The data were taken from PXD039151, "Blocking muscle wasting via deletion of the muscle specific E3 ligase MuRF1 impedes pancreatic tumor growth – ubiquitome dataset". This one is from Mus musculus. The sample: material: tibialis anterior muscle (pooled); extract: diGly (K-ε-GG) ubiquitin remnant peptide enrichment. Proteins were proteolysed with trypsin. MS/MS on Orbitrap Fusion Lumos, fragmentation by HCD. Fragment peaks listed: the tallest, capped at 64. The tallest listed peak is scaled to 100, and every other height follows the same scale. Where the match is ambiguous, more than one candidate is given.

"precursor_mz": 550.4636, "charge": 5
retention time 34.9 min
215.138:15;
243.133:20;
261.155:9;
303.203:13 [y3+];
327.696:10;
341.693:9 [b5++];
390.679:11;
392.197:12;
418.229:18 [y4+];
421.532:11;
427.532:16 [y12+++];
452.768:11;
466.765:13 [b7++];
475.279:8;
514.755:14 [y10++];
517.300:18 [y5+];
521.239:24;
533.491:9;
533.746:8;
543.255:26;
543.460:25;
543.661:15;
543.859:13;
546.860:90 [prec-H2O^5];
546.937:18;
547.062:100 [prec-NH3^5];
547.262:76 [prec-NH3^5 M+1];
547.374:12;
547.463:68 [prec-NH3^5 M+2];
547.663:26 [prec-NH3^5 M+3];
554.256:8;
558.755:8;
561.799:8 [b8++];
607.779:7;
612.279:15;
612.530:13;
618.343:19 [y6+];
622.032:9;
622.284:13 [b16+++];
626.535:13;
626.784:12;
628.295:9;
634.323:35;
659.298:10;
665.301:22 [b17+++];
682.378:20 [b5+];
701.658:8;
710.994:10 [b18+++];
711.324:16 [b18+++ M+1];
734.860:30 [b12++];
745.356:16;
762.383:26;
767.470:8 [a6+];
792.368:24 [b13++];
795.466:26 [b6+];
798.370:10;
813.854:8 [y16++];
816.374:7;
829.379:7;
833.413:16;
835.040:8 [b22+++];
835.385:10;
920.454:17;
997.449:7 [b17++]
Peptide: LRQFHLHW[Trp->Kynurenin]GSSDDHGSEHTVDGVK (fairly high)
Formula: C118H174N38O39; Backbone bonds with an ion: 14 of 23; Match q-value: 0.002; Measured neutral mass: 2747.282 Da